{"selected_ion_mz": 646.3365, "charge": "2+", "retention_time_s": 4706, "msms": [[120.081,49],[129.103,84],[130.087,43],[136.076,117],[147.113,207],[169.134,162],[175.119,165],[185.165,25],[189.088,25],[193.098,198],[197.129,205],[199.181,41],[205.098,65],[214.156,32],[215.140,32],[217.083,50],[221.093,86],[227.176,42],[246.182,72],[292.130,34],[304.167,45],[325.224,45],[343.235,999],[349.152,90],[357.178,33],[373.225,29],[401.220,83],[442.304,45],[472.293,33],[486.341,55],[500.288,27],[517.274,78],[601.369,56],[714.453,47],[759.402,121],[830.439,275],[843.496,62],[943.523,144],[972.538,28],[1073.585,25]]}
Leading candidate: GYQIALENIDR
Confidence: 0.99
Modifications: none | Theoretical neutral mass: 1290.6568 Da | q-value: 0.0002 | From protein: DNA gyrase subunit A (gyrA, D5RE79) | Protein's organism: Fusobacterium nucleatum | Measured neutral mass: 1290.658 Da | Stretches of unproven order: G1-Y2, L6-E7, N8-D10
Fragment matches:
* 136.076 = imm Y
* 175.119 = y1
* 193.098 = a2
* 221.093 = b2
* 349.152 = b3
* 357.178 = LEN internal
* 517.274 = y4
* 759.402 = y6
* 830.439 = y7
* 943.523 = y8

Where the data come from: Sample from Fusobacterium nucleatum subsp. nucleatum ATCC 23726. Enzymatic digestion was performed using trypsin. Run on Orbitrap Fusion, fragmented with HCD.